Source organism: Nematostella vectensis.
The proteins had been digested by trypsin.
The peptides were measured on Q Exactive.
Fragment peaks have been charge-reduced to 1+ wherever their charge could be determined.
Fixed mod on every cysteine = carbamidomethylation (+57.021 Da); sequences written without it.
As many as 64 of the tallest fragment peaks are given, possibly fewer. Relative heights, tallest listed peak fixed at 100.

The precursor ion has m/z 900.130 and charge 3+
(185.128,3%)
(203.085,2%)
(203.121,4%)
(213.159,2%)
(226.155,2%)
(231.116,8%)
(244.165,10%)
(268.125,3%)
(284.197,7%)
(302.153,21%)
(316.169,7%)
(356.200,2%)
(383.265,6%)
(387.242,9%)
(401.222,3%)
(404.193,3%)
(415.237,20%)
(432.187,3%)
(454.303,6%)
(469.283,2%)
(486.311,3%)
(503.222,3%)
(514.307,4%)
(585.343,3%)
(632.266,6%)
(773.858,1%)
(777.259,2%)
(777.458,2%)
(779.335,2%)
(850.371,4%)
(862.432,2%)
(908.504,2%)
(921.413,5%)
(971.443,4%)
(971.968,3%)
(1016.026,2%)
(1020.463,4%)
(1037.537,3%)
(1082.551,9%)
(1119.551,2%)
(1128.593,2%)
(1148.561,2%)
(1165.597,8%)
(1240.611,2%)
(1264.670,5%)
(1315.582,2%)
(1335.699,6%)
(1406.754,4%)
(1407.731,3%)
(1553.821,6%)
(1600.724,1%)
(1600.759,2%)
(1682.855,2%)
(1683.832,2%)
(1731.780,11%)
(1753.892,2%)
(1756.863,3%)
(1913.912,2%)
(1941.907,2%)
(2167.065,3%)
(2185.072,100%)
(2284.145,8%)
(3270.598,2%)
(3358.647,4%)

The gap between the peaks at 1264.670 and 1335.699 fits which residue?
The gap equals 71.029 and corresponds to alanine (A), which has a residue mass of 71.037.

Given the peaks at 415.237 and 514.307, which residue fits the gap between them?
Subtraction gives 99.070, which matches the residue mass of valine (V) (99.068).

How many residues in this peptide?
The peptide is 26 residues long.

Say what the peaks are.
244.165 -> y2+ +PK, 454.303 -> y4+ +PI, 585.343 -> y5+ +M, 908.504 -> y8+ +SHV, 1037.537 -> y9+ +E, 1165.597 -> y10+ +Q, 1264.670 -> y11+ +V, 1335.699 -> y12+ +A, 1406.754 -> y13+ +A, 1553.821 -> y14+ +F, 1682.855 -> y15+ +E, 1753.892 -> y16+ +A, 2185.072 -> y21+, 2284.145 -> y22+ +V, 231.116 -> b2+ +VM, 302.153 -> b3+ +A, 415.237 -> b4+ +L, 514.307 -> b5+ +V, 226.155 -> y2-H2O+, 2167.065 -> y21-H2O+, 203.121 -> a2+, 387.242 -> a4+, 486.311 -> a5+, 185.128 -> internal-AL, 203.085 -> internal-MA, 213.159 -> internal-LV, 284.197 -> internal-ALV, 316.169 -> internal-MAL, 432.187 -> internal-PGGGY, 503.222 -> internal-PGGGYA

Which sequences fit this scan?
VMALVPGGGYAEFAAVQESHVMPIPK 99%